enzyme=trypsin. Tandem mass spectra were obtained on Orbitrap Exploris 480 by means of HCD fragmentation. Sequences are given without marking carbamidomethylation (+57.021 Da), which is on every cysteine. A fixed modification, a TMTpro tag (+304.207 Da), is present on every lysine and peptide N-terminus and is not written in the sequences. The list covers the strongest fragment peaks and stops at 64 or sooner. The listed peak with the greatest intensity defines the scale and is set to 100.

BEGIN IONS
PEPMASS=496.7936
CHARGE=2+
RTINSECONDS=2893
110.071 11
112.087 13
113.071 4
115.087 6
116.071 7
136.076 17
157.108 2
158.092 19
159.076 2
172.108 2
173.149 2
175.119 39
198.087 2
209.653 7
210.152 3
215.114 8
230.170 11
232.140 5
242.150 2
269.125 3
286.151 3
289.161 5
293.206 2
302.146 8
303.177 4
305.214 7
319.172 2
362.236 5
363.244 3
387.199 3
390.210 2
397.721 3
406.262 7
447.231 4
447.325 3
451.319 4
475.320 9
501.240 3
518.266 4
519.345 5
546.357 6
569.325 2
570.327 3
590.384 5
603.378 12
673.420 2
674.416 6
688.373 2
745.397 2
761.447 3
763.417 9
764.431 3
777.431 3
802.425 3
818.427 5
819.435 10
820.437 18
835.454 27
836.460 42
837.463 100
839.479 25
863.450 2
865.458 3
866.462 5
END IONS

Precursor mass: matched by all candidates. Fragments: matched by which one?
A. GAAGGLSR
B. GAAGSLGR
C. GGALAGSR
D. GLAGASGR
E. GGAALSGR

D

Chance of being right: 0.99
Ion assignments: 112.087 immonium R-NH3; 157.108 y1-H2O; 158.092 y1-NH3; 175.119 y1; 215.114 y2-NH3; 232.140 y2; 242.150 int(LAG); 302.146 y3-NH3; 305.214 whole tag; 319.172 y3; 362.236 b1; 390.210 y4; 447.231 y5; 447.325 a2; 475.320 b2; 501.240 y6-NH3; 518.266 y6; 546.357 b3; 603.378 b4; 674.416 b5; 761.447 b6